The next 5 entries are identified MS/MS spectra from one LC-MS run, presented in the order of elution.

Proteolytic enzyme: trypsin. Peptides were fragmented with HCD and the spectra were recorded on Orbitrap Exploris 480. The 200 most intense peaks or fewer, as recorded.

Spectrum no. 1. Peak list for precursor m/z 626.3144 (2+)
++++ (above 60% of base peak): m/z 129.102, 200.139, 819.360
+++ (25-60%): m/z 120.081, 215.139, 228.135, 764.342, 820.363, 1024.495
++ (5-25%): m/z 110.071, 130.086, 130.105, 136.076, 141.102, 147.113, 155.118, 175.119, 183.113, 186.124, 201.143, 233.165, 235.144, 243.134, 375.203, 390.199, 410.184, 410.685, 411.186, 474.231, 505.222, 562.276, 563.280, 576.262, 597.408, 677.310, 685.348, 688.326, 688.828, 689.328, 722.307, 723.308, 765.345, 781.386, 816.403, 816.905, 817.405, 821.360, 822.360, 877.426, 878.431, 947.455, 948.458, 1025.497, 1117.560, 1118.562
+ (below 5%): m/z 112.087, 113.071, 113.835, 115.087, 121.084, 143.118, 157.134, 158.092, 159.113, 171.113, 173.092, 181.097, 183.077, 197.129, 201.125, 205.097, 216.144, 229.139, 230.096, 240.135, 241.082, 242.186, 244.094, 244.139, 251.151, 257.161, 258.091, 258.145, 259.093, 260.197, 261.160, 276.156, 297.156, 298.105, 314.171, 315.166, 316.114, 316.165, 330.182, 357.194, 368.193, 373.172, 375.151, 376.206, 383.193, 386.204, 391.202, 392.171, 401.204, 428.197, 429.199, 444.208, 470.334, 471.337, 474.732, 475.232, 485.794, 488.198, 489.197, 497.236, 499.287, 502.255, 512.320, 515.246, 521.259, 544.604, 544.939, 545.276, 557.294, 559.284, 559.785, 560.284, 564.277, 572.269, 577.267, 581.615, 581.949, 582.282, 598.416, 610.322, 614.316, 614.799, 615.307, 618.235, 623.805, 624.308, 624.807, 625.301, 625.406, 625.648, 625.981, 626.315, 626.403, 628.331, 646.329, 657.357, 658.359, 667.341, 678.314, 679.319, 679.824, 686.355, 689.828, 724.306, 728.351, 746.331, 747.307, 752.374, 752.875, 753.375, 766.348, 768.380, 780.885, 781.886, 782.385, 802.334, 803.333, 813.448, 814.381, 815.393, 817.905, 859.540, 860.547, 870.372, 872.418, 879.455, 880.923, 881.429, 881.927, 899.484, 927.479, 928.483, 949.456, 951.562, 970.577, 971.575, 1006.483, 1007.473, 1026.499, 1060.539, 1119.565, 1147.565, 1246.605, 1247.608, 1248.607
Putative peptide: NIFISTADNEK
Conf.: confident
Mass error: -0.0 ppm
Matched intensity: 40%
Order not shown by the fragments: N1-I2
Interpreted peaks: 120.081 is F immonium | 121.084 is F immonium isotope | 129.102 is y1-H2O | 130.086 is y1-NH3 | 130.105 is y1-H2O isotope | 147.113 is y1 | 200.139 is a2 | 201.143 is a2 isotope | 228.135 is b2 | 229.139 is b2 isotope | 258.145 is y2-H2O | 276.156 is y2 | 357.194 is b3-H2O | 373.172 is y3-NH3 | 375.151 is internal STAD | 375.203 is b3 | 376.206 is b3 isotope | 390.199 is y3 | 391.202 is y3 isotope | 488.198 is y4-NH3 | 505.222 is y4 | 576.262 is y5 | 577.267 is y5 isotope | 626.315 is precursor++ | 677.310 is y6 | 678.314 is y6 isotope | 679.319 is y6 2nd isotope | 746.331 is y7-H2O | 764.342 is y7 | 765.345 is y7 isotope | 766.348 is y7 2nd isotope | 877.426 is y8 | 878.431 is y8 isotope | 1006.483 is y9-H2O | 1007.473 is y9-NH3 | 1024.495 is y9 | 1025.497 is y9 isotope | 1026.499 is y9 2nd isotope

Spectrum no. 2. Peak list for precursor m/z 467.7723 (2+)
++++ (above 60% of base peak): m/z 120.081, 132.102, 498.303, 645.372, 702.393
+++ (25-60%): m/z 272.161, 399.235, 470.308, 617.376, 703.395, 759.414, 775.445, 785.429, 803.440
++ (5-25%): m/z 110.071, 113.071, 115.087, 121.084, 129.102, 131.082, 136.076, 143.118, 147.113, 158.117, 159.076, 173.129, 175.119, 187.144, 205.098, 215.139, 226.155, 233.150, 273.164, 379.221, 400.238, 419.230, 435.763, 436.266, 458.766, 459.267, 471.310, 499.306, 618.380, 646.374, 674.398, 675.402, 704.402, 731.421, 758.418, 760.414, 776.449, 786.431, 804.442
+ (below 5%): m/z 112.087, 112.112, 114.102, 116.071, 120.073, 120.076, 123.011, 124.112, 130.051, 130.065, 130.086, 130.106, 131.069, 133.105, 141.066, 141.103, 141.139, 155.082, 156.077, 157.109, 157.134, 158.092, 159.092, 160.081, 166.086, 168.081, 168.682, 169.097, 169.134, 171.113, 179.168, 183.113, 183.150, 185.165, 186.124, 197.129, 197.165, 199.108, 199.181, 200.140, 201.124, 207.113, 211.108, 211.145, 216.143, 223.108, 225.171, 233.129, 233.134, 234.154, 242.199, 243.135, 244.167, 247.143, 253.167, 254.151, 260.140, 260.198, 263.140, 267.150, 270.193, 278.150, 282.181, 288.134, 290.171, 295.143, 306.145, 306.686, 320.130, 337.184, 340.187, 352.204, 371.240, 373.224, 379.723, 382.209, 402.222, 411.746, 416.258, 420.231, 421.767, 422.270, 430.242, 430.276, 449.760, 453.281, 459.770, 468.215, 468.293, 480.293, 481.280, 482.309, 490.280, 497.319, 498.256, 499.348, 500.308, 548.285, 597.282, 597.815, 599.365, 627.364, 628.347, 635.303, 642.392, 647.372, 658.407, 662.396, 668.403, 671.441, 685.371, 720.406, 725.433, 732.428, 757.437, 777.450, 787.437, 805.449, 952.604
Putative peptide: RLEVFGTL
Conf.: confident
Mass error: +1.8 ppm
Matched intensity: 75%
Order not shown by the fragments: R1-L2
Interpreted peaks: 112.087 is R-NH3 immonium | 120.081 is F immonium | 121.084 is F immonium isotope | 131.082 is internal GT-CO | 132.102 is y1 | 133.105 is y1 isotope | 141.066 is internal GT-H2O | 159.076 is internal GT | 160.081 is internal GT isotope | 205.098 is internal FG | 215.139 is y2-H2O | 216.143 is y2-H2O isotope | 233.150 is y2 | 234.154 is y2 isotope | 242.199 is a2 | 243.135 is internal LE | 247.143 is internal VF | 253.167 is b2-NH3 | 270.193 is b2 | 272.161 is y3-H2O | 273.164 is y3-H2O isotope | 288.134 is internal FGT-H2O | 290.171 is y3 | 306.145 is internal FGT | 371.240 is a3 | 382.209 is b3-NH3 | 399.235 is b3 | 400.238 is b3 isotope | 402.222 is b7++ | 419.230 is y4-H2O | 420.231 is y4-H2O isotope | 458.766 is precursor-H2O++ | 459.267 is precursor-H2O++ isotope | 459.770 is precursor-H2O++ 2nd isotope | 470.308 is a4 | 471.310 is a4 isotope | 480.293 is b4-H2O | 481.280 is b4-NH3 | 498.303 is b4 | 499.306 is b4 isotope | 500.308 is b4 2nd isotope | 617.376 is a5 | 618.380 is a5 isotope | 627.364 is b5-H2O | 628.347 is b5-NH3 | 645.372 is b5 | 646.374 is b5 isotope | 647.372 is b5 2nd isotope | 674.398 is a6 | 675.402 is a6 isotope | 685.371 is b6-NH3 | 702.393 is b6 | 703.395 is b6 isotope | 704.402 is b6 2nd isotope | 775.445 is a7 | 776.449 is a7 isotope | 777.450 is a7 2nd isotope | 785.429 is b7-H2O | 786.431 is b7-H2O isotope | 787.437 is b7-H2O 2nd isotope | 803.440 is b7 | 804.442 is b7 isotope | 805.449 is b7 2nd isotope

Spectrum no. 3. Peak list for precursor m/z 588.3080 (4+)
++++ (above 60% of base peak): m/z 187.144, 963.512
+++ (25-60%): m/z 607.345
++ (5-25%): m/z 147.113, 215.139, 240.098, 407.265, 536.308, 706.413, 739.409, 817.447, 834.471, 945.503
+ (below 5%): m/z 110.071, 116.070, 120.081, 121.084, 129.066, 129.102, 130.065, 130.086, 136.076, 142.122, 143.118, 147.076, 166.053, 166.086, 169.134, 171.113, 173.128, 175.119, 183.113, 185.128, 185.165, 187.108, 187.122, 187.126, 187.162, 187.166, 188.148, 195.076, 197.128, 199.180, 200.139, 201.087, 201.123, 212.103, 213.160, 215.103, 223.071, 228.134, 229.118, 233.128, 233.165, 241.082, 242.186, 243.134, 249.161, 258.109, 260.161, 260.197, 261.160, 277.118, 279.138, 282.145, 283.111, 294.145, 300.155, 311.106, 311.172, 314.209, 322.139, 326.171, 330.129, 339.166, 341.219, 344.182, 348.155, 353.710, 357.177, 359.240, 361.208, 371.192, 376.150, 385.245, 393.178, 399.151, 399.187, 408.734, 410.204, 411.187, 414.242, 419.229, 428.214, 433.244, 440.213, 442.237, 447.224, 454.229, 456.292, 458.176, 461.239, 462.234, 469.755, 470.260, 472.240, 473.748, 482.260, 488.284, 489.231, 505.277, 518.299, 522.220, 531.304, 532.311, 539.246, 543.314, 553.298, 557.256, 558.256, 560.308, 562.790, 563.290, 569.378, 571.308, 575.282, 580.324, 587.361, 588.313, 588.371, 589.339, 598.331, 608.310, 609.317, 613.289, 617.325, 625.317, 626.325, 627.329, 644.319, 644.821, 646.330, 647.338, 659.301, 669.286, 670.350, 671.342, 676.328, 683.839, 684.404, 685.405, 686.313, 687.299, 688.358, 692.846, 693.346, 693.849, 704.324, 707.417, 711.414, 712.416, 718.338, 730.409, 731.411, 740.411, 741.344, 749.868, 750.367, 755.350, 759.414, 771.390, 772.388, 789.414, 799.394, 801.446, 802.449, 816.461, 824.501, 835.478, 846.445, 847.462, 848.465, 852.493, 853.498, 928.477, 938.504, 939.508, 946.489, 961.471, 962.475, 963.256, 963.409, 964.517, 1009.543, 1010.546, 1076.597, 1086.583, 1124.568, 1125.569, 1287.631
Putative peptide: REGVPSIINPYDAHALEEAIR
Conf.: probable
Mass error: -2.0 ppm
Matched intensity: 12%
Order not shown by the fragments: R1-V4, P5-S6, A19-I20
Interpreted peaks: 110.071 is H immonium | 136.076 is Y immonium | 175.119 is y1 | 359.240 is y3 | 442.237 is b4 | 461.239 is y8-NH3++ | 462.234 is y12+++ | 469.755 is y8++ | 470.260 is y8++ isotope | 488.284 is y4 | 505.277 is y9++ | 562.790 is y10++ | 563.290 is y10++ isotope | 588.313 is precursor++++ | 598.331 is a6 | 608.310 is b6-H2O | 609.317 is b6-H2O isotope | 617.325 is y5 | 626.325 is b6 | 627.329 is b6 isotope | 644.319 is y11++ | 644.821 is y11++ isotope | 671.342 is b12++ | 683.839 is y12-H2O++ | 692.846 is y12++ | 693.346 is y12++ isotope | 693.849 is y12++ 2nd isotope | 711.414 is a7 | 712.416 is a7 isotope | 730.409 is y6 | 731.411 is y6 isotope | 739.409 is b7 | 740.411 is b7 isotope | 749.868 is y13++ | 750.367 is y13++ isotope | 801.446 is y7 | 802.449 is y7 isotope | 824.501 is a8 | 852.493 is b8 | 853.498 is b8 isotope | 938.504 is y8 | 939.508 is y8 isotope | 946.489 is y17-NH3++ | 1009.543 is y9 | 1010.546 is y9 isotope | 1124.568 is y10 | 1125.569 is y10 isotope | 1287.631 is y11

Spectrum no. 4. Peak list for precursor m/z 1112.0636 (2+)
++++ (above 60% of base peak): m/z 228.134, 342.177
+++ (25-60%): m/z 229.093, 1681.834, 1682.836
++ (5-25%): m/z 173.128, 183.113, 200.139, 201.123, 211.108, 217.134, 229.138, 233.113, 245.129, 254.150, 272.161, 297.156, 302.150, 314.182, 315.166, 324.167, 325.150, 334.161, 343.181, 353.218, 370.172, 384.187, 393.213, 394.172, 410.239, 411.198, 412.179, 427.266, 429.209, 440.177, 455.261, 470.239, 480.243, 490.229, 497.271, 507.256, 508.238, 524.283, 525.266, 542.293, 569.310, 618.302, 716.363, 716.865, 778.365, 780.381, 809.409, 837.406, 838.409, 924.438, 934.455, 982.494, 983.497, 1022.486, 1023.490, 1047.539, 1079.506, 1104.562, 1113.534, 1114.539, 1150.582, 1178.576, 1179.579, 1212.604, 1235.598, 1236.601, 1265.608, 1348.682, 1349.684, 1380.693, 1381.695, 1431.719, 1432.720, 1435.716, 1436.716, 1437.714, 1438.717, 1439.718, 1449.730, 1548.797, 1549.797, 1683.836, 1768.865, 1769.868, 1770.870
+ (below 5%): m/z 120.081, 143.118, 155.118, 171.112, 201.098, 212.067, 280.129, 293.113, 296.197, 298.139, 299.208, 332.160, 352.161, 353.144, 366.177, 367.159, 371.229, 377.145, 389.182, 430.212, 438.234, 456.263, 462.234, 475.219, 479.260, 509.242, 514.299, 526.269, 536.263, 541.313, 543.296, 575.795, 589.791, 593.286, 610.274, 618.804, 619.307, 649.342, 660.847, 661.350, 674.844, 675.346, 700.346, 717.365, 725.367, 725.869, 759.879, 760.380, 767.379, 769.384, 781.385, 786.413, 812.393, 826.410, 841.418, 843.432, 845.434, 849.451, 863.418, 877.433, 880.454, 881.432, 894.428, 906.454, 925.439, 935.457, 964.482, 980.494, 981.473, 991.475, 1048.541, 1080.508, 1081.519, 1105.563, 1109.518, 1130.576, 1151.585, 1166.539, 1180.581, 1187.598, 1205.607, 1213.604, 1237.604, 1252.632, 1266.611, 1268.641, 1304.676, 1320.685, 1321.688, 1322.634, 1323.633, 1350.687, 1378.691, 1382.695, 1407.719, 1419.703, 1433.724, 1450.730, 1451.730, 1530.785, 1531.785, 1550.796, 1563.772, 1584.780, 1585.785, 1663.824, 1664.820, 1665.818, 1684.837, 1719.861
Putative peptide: INNLSPFGPAVMHGQGVGITVD
Conf.: confident
Mass error: -1.2 ppm
Matched intensity: 57%
Order not shown by the fragments: I1-N2, P9-A10, V11-M12, G16-V17, G18-I19, V21-D22
Interpreted peaks: 120.081 is F immonium | 143.118 is internal AV-CO | 171.112 is internal AV | 173.128 is internal LS-CO | 183.113 is internal LS-H2O | 200.139 is a2 | 201.098 is internal NN-CO | 201.123 is internal LS | 211.108 is b2-NH3 | 217.134 is internal PF-CO | 228.134 is b2 | 229.093 is internal NN | 229.138 is b2 isotope | 233.113 is y2 | 245.129 is internal PF | 254.150 is internal GIT-H2O | 272.161 is internal GIT | 297.156 is internal NLS-H2O | 302.150 is internal PFG | 314.182 is a3 | 315.166 is internal NLS | 324.167 is b3-H2O | 325.150 is b3-NH3 | 332.160 is internal SPF | 334.161 is y3 | 342.177 is b3 | 343.181 is b3 isotope | 371.229 is internal VGIT | 389.182 is internal SPFG | 427.266 is a4 | 429.209 is internal NNLS | 430.212 is internal NNLS isotope | 438.234 is b4-NH3 | 455.261 is b4 | 456.263 is b4 isotope | 470.239 is internal PFGPA | 514.299 is a5 | 524.283 is b5-H2O | 525.266 is b5-NH3 | 526.269 is b5-NH3 isotope | 536.263 is internal PAVMH | 542.293 is b5 | 543.296 is b5 isotope | 569.310 is internal PFGPAV | 593.286 is internal PAVMHG | 769.384 is b7-NH3 | 786.413 is b7 | 826.410 is b8-NH3 | 841.418 is y17++ | 843.432 is b8 | 845.434 is y9 | 964.482 is y10-H2O | 982.494 is y10 | 983.497 is y10 isotope | 1212.604 is y12 | 1213.604 is y12 isotope | 1378.691 is b13 | 1380.693 is y14 | 1381.695 is y14 isotope | 1382.695 is y14 2nd isotope | 1407.719 is a14 | 1419.703 is y15-H2O | 1435.716 is b14 | 1436.716 is b14 isotope | 1437.714 is y15 | 1438.717 is y15 isotope | 1439.718 is y15 2nd isotope | 1563.772 is b15 | 1584.780 is y16 | 1585.785 is y16 isotope | 1663.824 is y17-H2O | 1664.820 is y17-H2O isotope | 1665.818 is y17-H2O 2nd isotope | 1681.834 is y17 | 1682.836 is y17 isotope | 1683.836 is y17 2nd isotope | 1684.837 is y17 3rd isotope | 1719.861 is b17 | 1768.865 is y18 | 1769.868 is y18 isotope | 1770.870 is y18 2nd isotope

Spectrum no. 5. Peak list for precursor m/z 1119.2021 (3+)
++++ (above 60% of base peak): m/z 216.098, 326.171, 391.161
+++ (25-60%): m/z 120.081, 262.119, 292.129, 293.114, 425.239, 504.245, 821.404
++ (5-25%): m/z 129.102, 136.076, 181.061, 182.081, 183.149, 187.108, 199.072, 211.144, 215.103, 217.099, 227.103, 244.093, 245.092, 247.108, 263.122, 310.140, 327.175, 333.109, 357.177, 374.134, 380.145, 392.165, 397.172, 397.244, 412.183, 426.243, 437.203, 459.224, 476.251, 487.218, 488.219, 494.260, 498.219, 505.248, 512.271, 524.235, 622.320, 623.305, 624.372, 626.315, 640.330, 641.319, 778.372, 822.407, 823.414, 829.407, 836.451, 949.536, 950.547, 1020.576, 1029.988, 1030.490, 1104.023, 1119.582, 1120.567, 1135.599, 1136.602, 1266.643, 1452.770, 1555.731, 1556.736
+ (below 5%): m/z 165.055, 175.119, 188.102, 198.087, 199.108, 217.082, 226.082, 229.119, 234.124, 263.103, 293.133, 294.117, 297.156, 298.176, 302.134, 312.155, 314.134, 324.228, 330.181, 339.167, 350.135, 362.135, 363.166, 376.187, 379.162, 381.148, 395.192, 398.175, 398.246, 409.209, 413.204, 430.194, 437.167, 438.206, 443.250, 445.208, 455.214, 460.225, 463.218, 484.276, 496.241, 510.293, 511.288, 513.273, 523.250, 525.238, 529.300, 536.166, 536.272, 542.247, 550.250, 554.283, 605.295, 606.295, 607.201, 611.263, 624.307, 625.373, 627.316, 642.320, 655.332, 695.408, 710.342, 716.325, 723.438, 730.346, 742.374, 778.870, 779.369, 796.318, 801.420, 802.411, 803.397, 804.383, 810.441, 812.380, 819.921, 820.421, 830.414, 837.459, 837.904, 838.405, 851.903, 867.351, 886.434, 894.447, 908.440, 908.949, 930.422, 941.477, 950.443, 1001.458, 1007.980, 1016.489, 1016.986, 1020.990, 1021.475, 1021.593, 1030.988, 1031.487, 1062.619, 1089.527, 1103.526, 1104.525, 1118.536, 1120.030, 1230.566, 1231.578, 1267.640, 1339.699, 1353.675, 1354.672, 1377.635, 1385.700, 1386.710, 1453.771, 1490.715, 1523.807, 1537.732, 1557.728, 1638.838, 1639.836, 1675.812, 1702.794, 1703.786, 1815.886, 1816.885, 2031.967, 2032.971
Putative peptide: FNELPEVGDKPLIADMSSDFLSEPIDVSQY
Conf.: confident
Mass error: -0.3 ppm
Matched intensity: 57%
Order not shown by the fragments: F1-N2, P5-E6, K10-L12, M16-D19, L21-S22, P24-I25
Interpreted peaks: 120.081 is F immonium | 136.076 is Y immonium | 182.081 is y1 | 234.124 is a2 | 245.092 is b2-NH3 | 262.119 is b2 | 263.122 is b2 isotope | 292.129 is y2-H2O | 293.114 is y2-NH3 | 293.133 is y2-H2O isotope | 294.117 is y2-NH3 isotope | 302.134 is internal DVS | 310.140 is y2 | 314.134 is internal SEP | 324.228 is internal PLI | 326.171 is internal PEV | 327.175 is internal PEV isotope | 339.167 is internal NEL-H2O | 350.135 is internal SDF | 357.177 is internal NEL | 363.166 is a3 | 374.134 is b3-NH3 | 376.187 is internal DFL | 379.162 is y3-H2O | 380.145 is y3-NH3 | 381.148 is y3-NH3 isotope | 391.161 is b3 | 392.165 is b3 isotope | 397.172 is y3 | 398.175 is y3 isotope | 425.239 is internal PIDV | 426.243 is internal PIDV isotope | 430.194 is internal DVSQ | 437.167 is internal SSDF | 455.214 is internal EPID | 463.218 is internal SDFL | 476.251 is a4 | 487.218 is b4-NH3 | 488.219 is b4-NH3 isotope | 496.241 is y4 | 498.219 is internal PEVGD | 504.245 is b4 | 505.248 is b4 isotope | 510.293 is internal PLIAD | 512.271 is internal PIDVS | 513.273 is internal PIDVS isotope | 605.295 is b11-NH3++ | 611.263 is y5 | 626.315 is internal PEVGDK | 627.316 is internal PEVGDK isotope | 640.330 is internal PIDVSQ | 730.346 is b6 | 803.397 is y7-H2O | 804.383 is y7-NH3 | 812.380 is b7-NH3 | 819.921 is b15++ | 820.421 is b15++ isotope | 821.404 is y7 | 822.407 is y7 isotope | 823.414 is y7 2nd isotope | 829.407 is b7 | 830.414 is b7 isotope | 886.434 is b8 | 950.443 is y8 | 1001.458 is b9 | 1020.990 is b19-H2O++ | 1021.475 is b19-NH3++ | 1029.988 is b19++ | 1030.490 is b19++ isotope | 1030.988 is b19++ 2nd isotope | 1031.487 is b19++ 3rd isotope | 1103.526 is b20++ | 1104.023 is b20++ isotope | 1104.525 is b20++ 2nd isotope | 1339.699 is b12 | 1452.770 is b13 | 1453.771 is b13 isotope | 1523.807 is b14 | 1638.838 is b15 | 1639.836 is b15 isotope